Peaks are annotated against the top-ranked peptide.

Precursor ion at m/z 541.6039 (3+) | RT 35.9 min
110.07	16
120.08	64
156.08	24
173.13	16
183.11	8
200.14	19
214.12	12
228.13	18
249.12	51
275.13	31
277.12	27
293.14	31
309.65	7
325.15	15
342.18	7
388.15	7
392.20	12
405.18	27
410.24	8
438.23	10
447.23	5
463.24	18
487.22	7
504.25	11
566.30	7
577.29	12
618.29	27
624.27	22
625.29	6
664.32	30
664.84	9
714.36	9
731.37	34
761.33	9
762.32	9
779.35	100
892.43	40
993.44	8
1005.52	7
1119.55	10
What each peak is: y(1) +H at 156.08; y(2) +H at 293.14; y(3) +V at 392.20; y(4) +A at 463.24; y(5) +N at 577.29; y(6) +S at 664.32; y(7) +D at 779.35; y(8) +L at 892.43; y(9) +L at 1005.52; y(10) +N at 1119.55; b(2) +FE at 277.12; b(3) +Q at 405.18; b(4) +V at 504.25; b(5) +N at 618.29; b(6) +L at 731.37; y(2)-H2O at 275.13; y(7)-H2O at 761.33; y(7)-NH3 at 762.32; y(12)-H2O 2+ at 664.84; b(3)-NH3 at 388.15; b(4)-NH3 at 487.22; a(2) at 249.12; int QV-CO at 200.14; int VN at 214.12; int QV at 228.13; int QVN at 342.18; H immonium at 110.07; F immonium at 120.08
ID: FEQVNLLDSNAVHH
How sure: 0.99
PTMs: none
Calculated mass: 1621.7849 Da
Error: +3.1 ppm
Source protein: Methionine adenosyltransferase 2 subunit beta (MAT2B, Q9NZL9)
Position in protein: 67-80
Species: Homo sapiens
Measured neutral mass: 1621.790 Da

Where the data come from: The biological source of the sample is Homo sapiens. The method of fragmentation was HCD.